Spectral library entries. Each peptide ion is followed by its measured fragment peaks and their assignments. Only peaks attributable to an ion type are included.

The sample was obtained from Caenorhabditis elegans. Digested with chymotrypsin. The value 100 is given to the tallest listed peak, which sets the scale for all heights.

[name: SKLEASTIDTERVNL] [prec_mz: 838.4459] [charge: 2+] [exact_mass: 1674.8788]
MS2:
[1218.633] 100 y11
[1147.596] 93 y10
[1347.676] 92 y12
[731.406] 80 y6
[216.134] 75 b2
[1460.759] 74 y13
[311.208] 53 b3-H2O
[846.434] 51 y7
[329.219] 46 b3
[1060.563] 45 y9
[959.517] 40 y8
[1329.666] 24 y12-H2O
[501.314] 22 y4
[243.134] 22 internal LE
[458.262] 18 b4
[198.124] 17 b2-H2O
[229.118] 13 y2-NH3
[630.358] 12 y5
[529.299] 11 b5
[314.171] 10 internal LEA
[1200.621] 9 y11-H2O
[1129.586] 8 y10-H2O
How sure: almost certain

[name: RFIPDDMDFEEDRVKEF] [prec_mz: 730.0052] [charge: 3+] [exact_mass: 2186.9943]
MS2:
[744.369] 100 b6
[990.435] 88 b8
[417.261] 46 b3
[1051.507] 32 y8
[629.342] 28 b5
[922.465] 24 y7
[1198.576] 23 y9
[1893.884] 21 b15
[277.118] 21 y2-H2O
[904.450] 20 y7-H2O
[1313.605] 18 y10
[389.266] 18 a3
[328.114] 15 internal PDD
[166.086] 15 y1
[574.181] 14 internal PDDMD
[1666.718] 13 b13
[678.393] 11 y5
[875.408] 11 b7
[1033.497] 11 y8-H2O
[793.417] 10 y6
[1137.501] 8 b9
[727.344] 8 b6-NH3
[1765.794] 7 b14
[973.412] 6 b8-NH3
[499.299] 6 internal DRVK
[1510.619] 5 b12
[304.176] 5 b2
How sure: almost certain

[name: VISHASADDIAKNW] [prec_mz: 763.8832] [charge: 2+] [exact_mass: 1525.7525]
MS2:
[896.411] 100 b9
[1080.532] 44 b11
[1009.495] 42 b10
[508.289] 35 b5
[225.099] 33 internal SH
[302.114] 32 y2-NH3
[296.136] 32 internal SHA
[185.165] 30 a2
[319.141] 28 y2
[200.140] 25 internal AK
[437.251] 24 b4
[447.236] 20 y3
[409.257] 18 a4
[595.321] 16 b6
[213.160] 15 b2
[480.294] 14 a5
[781.381] 14 b8
[197.104] 12 internal SH-CO
[419.241] 12 b4-H2O
[159.092] 12 imm W
[205.097] 10 y1
[878.401] 10 b9-H2O
[666.358] 10 b7
[389.131] 9 internal SADD
[1062.522] 9 b11-H2O
[648.347] 8 b7-H2O
[518.273] 8 y4
[991.486] 8 b10-H2O
How sure: almost certain